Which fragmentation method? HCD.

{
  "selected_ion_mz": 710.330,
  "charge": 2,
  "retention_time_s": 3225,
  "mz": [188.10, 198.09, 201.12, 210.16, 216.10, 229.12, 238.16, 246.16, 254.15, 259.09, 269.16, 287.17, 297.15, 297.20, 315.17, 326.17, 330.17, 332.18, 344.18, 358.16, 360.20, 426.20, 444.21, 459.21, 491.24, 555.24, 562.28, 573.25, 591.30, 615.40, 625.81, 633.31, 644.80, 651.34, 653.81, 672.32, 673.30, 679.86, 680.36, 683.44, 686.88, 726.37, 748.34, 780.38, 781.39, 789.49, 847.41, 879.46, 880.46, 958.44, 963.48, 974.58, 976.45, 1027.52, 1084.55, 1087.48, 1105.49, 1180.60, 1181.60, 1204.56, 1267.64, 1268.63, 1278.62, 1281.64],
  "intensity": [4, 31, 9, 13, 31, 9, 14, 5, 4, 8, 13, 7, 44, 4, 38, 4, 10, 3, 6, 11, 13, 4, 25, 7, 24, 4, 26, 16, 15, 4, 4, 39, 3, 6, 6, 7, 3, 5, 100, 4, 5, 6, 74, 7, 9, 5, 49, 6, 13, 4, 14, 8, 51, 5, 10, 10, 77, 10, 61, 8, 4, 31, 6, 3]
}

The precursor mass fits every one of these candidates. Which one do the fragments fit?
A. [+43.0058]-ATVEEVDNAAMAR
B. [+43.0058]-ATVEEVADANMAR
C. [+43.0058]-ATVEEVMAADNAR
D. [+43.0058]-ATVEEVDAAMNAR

D = [+43.0058]-ATVEEVDAAMNAR. Matched b and y fragment ions: 12 for A, 13 for B, 12 for C and 15 for D.

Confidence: 99%
What each peak is: a2 = 188.10, b2-H2O = 198.09, internal-TV = 201.12, b2 = 216.10, internal-VE = 229.12, y2 = 246.16, internal-EE = 259.09, a3 = 287.17, b3-H2O = 297.15, b3 = 315.17, internal-TVE = 330.17, internal-VEE = 358.16, y3 = 360.20, b4-H2O = 426.20, b4 = 444.21, internal-TVEE = 459.21, y4 = 491.24, b5-H2O = 555.24, y5 = 562.28, b5 = 573.25, y6 = 633.31, b6 = 672.32, y7 = 748.34, y8 = 847.41, y9-H2O = 958.44, y9 = 976.45, y10-H2O = 1087.48, y10 = 1105.49, y11 = 1204.56